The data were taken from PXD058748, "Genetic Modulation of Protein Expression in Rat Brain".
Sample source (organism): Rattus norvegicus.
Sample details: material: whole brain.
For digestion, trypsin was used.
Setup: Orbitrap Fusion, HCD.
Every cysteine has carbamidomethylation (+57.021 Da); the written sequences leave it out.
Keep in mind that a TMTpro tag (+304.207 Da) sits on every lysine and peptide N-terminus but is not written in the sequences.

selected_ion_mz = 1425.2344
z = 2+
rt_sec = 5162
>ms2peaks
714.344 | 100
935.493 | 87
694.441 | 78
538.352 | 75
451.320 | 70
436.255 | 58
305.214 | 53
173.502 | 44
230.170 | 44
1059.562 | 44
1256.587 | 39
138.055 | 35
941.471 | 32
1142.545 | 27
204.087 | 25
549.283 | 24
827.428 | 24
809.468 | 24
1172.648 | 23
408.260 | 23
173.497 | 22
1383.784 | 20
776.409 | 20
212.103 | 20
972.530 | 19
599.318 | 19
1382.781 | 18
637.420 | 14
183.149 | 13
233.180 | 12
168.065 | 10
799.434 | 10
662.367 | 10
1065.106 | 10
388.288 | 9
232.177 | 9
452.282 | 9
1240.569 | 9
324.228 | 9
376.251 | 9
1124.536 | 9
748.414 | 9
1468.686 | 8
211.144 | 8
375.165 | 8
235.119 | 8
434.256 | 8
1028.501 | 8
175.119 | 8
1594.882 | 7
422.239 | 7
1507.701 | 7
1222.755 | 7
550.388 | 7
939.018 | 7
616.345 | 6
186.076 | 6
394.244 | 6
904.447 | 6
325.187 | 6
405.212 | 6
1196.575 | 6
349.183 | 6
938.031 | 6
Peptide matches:
* MYDLNSNNPNPIISYDGVSK - 99%
PTMs: only the fixed ones | Formula: C113[13C]14H199N27[15N]4O40S | Error: -0.7 ppm | Intensity explained: 62% | Cleavages seen: 17 of 19 | Order not shown by the fragments: P9-N10, P11-I12
Fragment ions: 183.149 (int(PI-CO)), 211.144 (int(PI)), 212.103 (int(NP)), 305.214 (whole tag), 324.228 (int(PII)), 325.187 (int(NPI)), 408.260 (a1), 422.239 (int(PNPI)), 436.255 (b1), 451.320 (y1), 538.352 (y2), 599.318 (b2), 637.420 (y3), 694.441 (y4), 714.344 (b3), 799.434 (a4), 809.468 (y5), 827.428 (b4), 941.471 (b5), 972.530 (y6), 1028.501 (b6), 1059.562 (y7), 1124.536 (b7-H2O), 1142.545 (b7), 1172.648 (y8), 1256.587 (b8), 1382.781 (y10), 1383.784 (y10+i)